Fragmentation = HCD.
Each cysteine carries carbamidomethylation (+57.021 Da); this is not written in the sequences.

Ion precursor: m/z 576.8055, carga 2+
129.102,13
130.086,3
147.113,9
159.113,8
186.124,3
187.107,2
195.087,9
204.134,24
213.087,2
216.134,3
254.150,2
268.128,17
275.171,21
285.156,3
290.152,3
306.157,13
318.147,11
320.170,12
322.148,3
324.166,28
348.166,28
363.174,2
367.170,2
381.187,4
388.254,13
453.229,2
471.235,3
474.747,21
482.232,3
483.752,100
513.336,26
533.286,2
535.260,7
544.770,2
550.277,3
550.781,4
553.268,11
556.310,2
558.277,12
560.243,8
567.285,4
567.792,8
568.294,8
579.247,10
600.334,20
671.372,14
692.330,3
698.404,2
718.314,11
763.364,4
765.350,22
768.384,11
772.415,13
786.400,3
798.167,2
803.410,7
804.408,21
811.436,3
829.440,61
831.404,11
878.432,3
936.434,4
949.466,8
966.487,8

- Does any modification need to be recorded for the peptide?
  No.

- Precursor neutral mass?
  1151.596 Da, from (m/z − 1.00728) × 2.

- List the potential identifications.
  SVHGTAPDIAGK, confident, 99%

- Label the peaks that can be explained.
  129.102  y1-H2O
130.086  y1-NH3
147.113  y1
159.113  a2
186.124  y2-H2O
187.107  b2
195.087  int. HG
204.134  y2
213.087  int. PD
275.171  y3
306.157  b3-H2O
324.166  b3
363.174  b4-H2O
367.170  int. HGTA
381.187  b4
388.254  y4
474.747  y10-H2O++
482.232  b5
483.752  y10++
533.286  y11++
535.260  b6-H2O
553.268  b6
567.792  p-H2O++
568.294  p-NH3++
600.334  y6
671.372  y7
765.350  b8
772.415  y8
811.436  y9-H2O
829.440  y9
878.432  b9
949.466  b10
966.487  y10

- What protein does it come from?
  Isocitrate dehydrogenase [NAD] subunit alpha, mitochondrial (IDH3A, P50213), residues 288 to 299.

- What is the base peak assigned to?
  The peak at m/z 483.752 is y10++: the last 10 residues (HGTAPDIAGK), charge 2+.

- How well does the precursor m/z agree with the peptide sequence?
  The calculated m/z is 576.8040, so the error is +2.6 ppm.

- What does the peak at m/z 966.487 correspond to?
  The peak at m/z 966.487 is y10: the last 10 residues (HGTAPDIAGK), charge 1+.